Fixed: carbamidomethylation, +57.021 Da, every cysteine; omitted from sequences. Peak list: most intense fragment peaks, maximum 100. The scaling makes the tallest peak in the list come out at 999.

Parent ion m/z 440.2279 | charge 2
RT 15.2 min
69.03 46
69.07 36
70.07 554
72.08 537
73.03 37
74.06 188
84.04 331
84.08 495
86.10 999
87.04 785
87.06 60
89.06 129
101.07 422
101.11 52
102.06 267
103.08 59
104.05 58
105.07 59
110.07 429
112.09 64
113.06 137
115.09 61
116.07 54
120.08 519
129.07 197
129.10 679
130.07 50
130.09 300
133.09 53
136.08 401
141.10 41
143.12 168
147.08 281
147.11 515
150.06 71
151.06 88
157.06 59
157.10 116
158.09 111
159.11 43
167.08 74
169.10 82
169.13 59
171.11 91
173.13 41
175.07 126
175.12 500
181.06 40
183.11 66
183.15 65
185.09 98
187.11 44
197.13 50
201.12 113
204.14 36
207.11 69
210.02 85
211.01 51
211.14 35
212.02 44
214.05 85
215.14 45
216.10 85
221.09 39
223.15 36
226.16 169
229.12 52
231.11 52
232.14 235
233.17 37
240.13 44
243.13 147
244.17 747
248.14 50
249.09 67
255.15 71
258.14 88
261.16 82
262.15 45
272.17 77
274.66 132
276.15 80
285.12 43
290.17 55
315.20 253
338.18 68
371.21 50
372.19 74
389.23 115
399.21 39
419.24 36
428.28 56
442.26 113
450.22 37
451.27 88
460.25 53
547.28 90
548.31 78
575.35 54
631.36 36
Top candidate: TM[Oxidation]LELEK
Conf.: 95%
Next best: n/a
Monoisotopic mass: 878.4419 Da
Mass error: -0.8 ppm
Protein: Secernin-1 (Scrn1, Q9CZC8)
Order taken from the database: T1-M2, L3-E4
Fragment assignments: 74.06 (a1); 84.04 (Imm-E-H2O); 84.08 (Imm-K-NH3); 86.10 (Imm-L/I); 101.11 (Imm-K); 102.06 (Imm-E); 104.05 (Imm-M); 129.10 (y1-H2O); 130.09 (y1-NH3); 147.11 (y1); 249.09 (b2); 258.14 (y2-H2O); 276.15 (y2); 389.23 (y3); 631.36 (y5)

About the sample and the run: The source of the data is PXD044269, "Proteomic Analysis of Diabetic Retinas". Material from Mus musculus was analysed. Sample details: strain: C57BL/6J; material: retina; extract: global proteome (no glycan enrichment). Digestion enzyme: trypsin. Instrument: LTQ Orbitrap Velos, HCD.